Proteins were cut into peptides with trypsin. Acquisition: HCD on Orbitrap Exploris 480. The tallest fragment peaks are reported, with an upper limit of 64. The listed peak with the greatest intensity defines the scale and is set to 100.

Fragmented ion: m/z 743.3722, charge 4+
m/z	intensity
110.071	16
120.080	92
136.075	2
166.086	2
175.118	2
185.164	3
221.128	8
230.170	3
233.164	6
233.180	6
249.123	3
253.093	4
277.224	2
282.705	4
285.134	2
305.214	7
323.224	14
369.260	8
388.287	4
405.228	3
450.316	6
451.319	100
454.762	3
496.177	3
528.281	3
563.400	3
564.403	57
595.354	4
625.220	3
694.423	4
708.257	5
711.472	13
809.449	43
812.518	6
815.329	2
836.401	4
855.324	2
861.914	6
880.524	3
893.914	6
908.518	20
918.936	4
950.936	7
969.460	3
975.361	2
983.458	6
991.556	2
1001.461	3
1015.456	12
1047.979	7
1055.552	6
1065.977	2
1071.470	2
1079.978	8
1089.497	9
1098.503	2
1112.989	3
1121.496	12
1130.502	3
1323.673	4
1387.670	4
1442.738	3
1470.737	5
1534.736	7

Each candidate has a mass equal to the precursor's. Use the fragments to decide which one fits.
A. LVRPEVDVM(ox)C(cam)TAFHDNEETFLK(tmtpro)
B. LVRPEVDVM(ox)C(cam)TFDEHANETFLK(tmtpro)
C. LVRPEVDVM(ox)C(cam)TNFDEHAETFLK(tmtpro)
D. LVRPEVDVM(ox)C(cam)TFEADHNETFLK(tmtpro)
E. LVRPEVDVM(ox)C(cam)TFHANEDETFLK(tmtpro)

A fits best. How many b and y ions match? 22 for A, 17 for B, 17 for C, 17 for D and 18 for E.

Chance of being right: 99%
Fragment ions: y1 (451.319), y2 (564.403), y2(2+) (282.705), y3 (711.472), y4 (812.518), b3 (369.260), b5 (595.354), b6 (694.423), b7 (809.449), b7(2+) (405.228), b8 (908.518), b8(2+) (454.762), b9 (1055.552), b9(2+) (528.281), b12 (1387.670), b13 (1534.736), b14(2+) (836.401), b15(2+) (893.914), b16(2+) (950.936), b17(2+) (1015.456), b18(2+) (1079.978), b19(2+) (1130.502), b9-CH4SO (991.556), b12-CH4SO (1323.673), b13-CH4SO (1470.737), b18-NH3(2+) (1071.470), b19-H2O(2+) (1121.496), a2 (185.164), a8 (880.524), int TF-CO (221.128), int TF (249.123), int HD (253.093), int FH (285.134), int HDNE (496.177), imm(H) (110.071), imm(F) (120.080), whole tag (305.214)